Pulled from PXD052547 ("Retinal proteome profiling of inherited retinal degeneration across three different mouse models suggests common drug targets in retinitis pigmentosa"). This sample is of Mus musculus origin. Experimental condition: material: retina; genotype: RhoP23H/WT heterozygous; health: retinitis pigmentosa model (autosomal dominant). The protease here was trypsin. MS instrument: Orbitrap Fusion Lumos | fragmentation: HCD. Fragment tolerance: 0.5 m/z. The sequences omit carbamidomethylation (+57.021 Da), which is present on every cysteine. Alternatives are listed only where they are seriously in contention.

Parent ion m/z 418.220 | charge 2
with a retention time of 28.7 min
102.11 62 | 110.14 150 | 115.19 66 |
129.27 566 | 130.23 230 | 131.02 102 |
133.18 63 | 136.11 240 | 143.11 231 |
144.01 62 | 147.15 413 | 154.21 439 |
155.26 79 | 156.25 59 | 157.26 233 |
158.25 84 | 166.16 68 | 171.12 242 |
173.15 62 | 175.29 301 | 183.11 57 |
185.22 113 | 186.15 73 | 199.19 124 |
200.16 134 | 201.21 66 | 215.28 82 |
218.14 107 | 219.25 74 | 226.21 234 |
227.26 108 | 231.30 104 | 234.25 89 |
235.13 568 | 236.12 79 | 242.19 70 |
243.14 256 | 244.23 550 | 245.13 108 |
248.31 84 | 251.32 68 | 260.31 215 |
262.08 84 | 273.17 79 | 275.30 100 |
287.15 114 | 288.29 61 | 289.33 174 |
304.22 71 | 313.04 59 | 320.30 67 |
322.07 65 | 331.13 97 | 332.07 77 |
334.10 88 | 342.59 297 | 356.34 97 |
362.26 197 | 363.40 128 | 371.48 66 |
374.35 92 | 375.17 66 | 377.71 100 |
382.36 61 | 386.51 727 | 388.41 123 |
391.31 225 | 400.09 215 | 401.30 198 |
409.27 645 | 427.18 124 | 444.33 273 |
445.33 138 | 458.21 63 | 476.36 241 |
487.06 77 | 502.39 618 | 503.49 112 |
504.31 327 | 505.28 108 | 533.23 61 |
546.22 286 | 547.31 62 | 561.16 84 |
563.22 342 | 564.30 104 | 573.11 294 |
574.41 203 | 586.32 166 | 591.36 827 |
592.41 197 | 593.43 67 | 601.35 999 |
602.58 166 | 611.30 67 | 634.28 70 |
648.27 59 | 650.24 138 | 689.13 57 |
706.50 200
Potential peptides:
#1 SM[Oxidation]VGGQLK: 0.99
Calculated monoisotopic mass: 834.4269 Da
Intensity explained: 26%
Cleavages seen: 6 of 7
Protein: Complexin-3 (Cplx3, Q8R1B5)
Precursor neutral mass: 834.425 Da
Marked peaks: 147.15 (y1+) | 260.31 (y2+) | 388.41 (y3+) | 502.39 (y5+) | 601.35 (y6+) | 235.13 (b2+) | 334.10 (b3+) | 391.31 (b4+) | 129.27 (y1-H2O+) | 242.19 (y2-H2O+) | 409.27 (precursor-H2O++) | 503.49 (y5+ iso1)